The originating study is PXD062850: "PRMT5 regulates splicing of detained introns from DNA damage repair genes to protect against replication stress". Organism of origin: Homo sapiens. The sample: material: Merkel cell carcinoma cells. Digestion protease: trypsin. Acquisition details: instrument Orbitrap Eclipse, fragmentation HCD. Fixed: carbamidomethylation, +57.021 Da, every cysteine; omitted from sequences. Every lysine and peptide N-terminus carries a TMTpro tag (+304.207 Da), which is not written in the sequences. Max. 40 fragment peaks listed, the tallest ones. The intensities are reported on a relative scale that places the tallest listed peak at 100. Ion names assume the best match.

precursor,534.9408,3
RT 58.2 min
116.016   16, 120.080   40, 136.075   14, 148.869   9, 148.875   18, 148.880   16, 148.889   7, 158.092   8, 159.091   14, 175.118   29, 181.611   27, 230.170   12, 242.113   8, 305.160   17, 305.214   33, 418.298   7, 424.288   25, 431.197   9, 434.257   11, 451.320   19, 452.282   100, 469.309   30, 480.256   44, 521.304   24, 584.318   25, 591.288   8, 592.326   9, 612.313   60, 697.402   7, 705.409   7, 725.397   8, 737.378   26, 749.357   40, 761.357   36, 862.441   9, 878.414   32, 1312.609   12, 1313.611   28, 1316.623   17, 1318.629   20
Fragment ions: 175.12 is y(1) +R, 480.26 is y(4) +SAF, 878.41 is y(7) +WT(-18.01)E, 452.28 is b(1) +F, 612.31 is b(2) +C, 725.40 is b(3) +I, 158.09 is y(1)-NH3, 305.16 is y(2)-NH3, 591.29 is y(5)-H2O, 431.20 is y(7)-NH3^2, 424.29 is a(1), 584.32 is a(2), 697.40 is a(3), 120.08 is immonium F, 159.09 is immonium W, 305.21 is cleaved tag
Candidate peptides: {"FCIWT(-18.01)ESAFR": "60%", "FCIWTE(-18.01)SAFR": "25%"}
The fragments leave the site open.
Source protein: Large ribosomal subunit protein uL4 (RPL4, P36578)
Protein positions: 249-258
Observed mass: 1601.801 Da